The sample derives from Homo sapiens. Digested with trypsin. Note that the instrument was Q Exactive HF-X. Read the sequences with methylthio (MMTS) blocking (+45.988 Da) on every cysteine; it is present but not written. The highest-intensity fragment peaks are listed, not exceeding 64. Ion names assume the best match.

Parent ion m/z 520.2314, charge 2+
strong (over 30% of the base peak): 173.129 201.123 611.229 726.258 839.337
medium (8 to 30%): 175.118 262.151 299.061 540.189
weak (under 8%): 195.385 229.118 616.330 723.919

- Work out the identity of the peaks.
  175.118: y1 +R
262.151: y2 +S
540.189: y4 +CE
611.229: y5 +A
726.258: y6 +D
839.337: y7 +L
201.123: b2 +SL
173.129: a2
229.118: LD internal

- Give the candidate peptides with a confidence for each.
  #1 SLLDACESR (99%)

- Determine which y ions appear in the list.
  y1, y2, y4, y5, y6 and y7.

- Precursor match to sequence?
  +0.8 ppm, based on a calculated m/z of 520.2310.

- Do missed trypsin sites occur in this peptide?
  Count: 0.

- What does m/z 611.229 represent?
  At m/z 611.229: y5, corresponding to the last 5 residues (ACESR), charge 1+.